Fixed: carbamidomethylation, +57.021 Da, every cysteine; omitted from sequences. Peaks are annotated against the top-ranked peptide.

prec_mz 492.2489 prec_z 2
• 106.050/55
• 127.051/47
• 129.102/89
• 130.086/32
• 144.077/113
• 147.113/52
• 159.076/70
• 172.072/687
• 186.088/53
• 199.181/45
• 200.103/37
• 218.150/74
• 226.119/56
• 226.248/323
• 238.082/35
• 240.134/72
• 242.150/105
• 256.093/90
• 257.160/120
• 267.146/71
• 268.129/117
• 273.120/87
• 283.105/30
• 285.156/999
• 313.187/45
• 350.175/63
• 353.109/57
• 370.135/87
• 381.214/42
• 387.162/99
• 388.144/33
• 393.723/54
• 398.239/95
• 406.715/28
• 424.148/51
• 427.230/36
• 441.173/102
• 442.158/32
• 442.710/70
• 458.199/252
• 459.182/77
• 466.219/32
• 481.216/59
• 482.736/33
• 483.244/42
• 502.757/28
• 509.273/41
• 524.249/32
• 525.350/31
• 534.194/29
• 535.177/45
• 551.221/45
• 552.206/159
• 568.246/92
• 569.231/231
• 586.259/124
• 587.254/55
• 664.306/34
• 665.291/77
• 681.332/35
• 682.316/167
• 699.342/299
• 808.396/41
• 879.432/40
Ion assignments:
ion	m/z
y(2)	159.076
y(3)	273.120
y(4)	387.162
y(5)	458.199
y(6)	586.259
y(7)	699.342
b(2)	172.072
b(3)	285.156
b(4)	398.239
y(3)-NH3	256.093
y(4)-NH3	370.135
y(5)-NH3	441.173
y(6)-H2O	568.246
y(6)-NH3	569.231
y(7)-H2O	681.332
y(7)-NH3	682.316
b(3)-H2O	267.146
b(3)-NH3	268.129
b(4)-NH3	381.214
b(5)-NH3	509.273
b(8)-NH3	808.396
b(9)-NH3	879.432
a(2)	144.077
a(3)	257.160
precursor-H2O++	483.244
AN internal	186.088
QA internal	200.103
LQ internal	242.150
LQA internal	313.187
LQAN internal	427.230
Ranked matches: {"NGLLQANNAS[Dehydrated]": 0.85}
Modified residues: dehydration on S10
Formula: C40H66N14O15
Error: +0.0 ppm
Cleavages seen: 7 of 9
Organism: Arabidopsis thaliana
Order not fixed by the main ion series: N1-G2, A9-S10

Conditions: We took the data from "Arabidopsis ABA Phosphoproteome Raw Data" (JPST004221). Derived from Arabidopsis thaliana. Experimental condition: strain: Col-0; genotype: wild type; material: root; treatment: abscisic acid (ABA); dose: 50 µM; time: 0 min; extract: phosphopeptide enrichment (HAMMOC). Enzymatic digestion was performed using trypsin. The mass spectrometer used was Q Exactive, with HCD as the fragmentation method.